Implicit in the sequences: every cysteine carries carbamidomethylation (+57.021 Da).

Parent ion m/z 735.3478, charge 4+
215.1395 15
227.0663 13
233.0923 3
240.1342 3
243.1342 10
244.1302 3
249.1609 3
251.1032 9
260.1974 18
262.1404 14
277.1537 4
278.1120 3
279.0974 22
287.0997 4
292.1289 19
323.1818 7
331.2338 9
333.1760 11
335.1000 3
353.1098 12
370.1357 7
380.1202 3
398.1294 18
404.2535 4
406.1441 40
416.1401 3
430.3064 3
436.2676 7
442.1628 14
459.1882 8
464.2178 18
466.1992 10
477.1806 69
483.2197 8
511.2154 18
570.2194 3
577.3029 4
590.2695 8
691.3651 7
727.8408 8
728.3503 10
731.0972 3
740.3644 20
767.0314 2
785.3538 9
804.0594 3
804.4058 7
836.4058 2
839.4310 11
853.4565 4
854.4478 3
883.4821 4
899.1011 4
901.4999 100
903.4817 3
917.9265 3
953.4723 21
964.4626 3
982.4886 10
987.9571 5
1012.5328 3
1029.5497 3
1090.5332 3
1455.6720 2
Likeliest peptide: EDGNILGHKLEYN(+0.98)YNSHNVYIMADK (confidence 0.85); EDGNILGHKLEYNYN(+0.98)SHNVYIMADK (confidence 0.10)
Too few site-determining ions to place the modification firmly.
Modified residues: deamidation on N13
Formula: C129H192N34O43S
Theoretical neutral mass: 2937.3603 Da
Precursor mass error: +0.6 ppm
Cleavages seen: 13 of 24
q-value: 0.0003
Source protein: Green fluorescent protein (GFP, P42212)
Protein's organism: Aequorea victoria
Stretches of unproven order: E1-N4, L6-K9, L10-Y12, Y14-S16, D24-K25
Ions assigned for the first candidate: 262.14 (y2); 333.18 (y3); 464.22 (y4); 577.30 (y5); 740.36 (y6); 839.43 (y7); 953.47 (y8); 1090.53 (y9); 727.84 (y12 2+); 785.35 (y13 2+); 987.96 (y16 2+); 804.06 (y20 3+); 416.14 (b4); 244.13 (y2-H2O); 227.07 (b2-H2O); 398.13 (b4-H2O); 511.22 (b5-H2O); 731.10 (p-NH3 4+); 287.10 (internal DGN); 323.18 (internal GHK); 436.27 (internal LGHK); 442.16 (internal YN(+0.98)Y)

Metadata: The sample was taken from Verticillium dahliae JR2. Recorded for this sample: strain: JR2; material: mycelium; medium: potato dextrose medium; time: 72 h growth; extract: GFP-Trap affinity pull-down. Cleavage enzyme: trypsin. The mass spectrometer used for acquisition was Q Exactive HF. Note that fragments of known charge are reported as if singly charged.